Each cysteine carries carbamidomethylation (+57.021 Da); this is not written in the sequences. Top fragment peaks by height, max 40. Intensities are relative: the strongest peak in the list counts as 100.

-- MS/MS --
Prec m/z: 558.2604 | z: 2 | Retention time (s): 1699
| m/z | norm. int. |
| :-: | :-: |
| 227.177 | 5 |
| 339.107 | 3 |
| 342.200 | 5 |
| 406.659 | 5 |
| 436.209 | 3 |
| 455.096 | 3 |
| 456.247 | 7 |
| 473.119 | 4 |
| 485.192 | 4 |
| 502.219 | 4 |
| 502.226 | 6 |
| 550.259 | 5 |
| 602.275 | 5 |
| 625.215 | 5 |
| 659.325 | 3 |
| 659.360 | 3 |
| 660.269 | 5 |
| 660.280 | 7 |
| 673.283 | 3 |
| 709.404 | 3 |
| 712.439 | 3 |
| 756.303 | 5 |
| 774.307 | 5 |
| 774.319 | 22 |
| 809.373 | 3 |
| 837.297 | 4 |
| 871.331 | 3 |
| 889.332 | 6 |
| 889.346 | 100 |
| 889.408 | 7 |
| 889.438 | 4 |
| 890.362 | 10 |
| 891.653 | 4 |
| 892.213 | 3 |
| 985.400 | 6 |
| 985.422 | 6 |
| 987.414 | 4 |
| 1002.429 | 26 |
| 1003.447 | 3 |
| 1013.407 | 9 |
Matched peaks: 660.28 y4 | 774.32 y5 +N | 889.35 y6 +D | 1002.43 y7 +L | 227.18 b2 +IL | 342.20 b3 +D | 456.25 b4 +N | 756.30 y5-H2O | 871.33 y6-H2O | 985.40 y7-NH3
Proposed peptide: ILDNY[+79.9663]IER 0.99
Modifications: phosphorylation on Y5
Chemical formula: C46H75N12O18P
Error: +0.2 ppm
Bond coverage: 4 of 7
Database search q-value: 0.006
Source protein: ATP-dependent DNA/RNA helicase DHX36 (DHX36, Q9H2U1)
Residues: 244-251
Observed mass: 1114.506 Da
Specificity: one end was not made by the enzyme
Order not shown by the fragments: Y5-R8

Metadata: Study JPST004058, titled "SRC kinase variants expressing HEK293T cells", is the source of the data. The sample was sourced from Homo sapiens. Digestion protease: trypsin.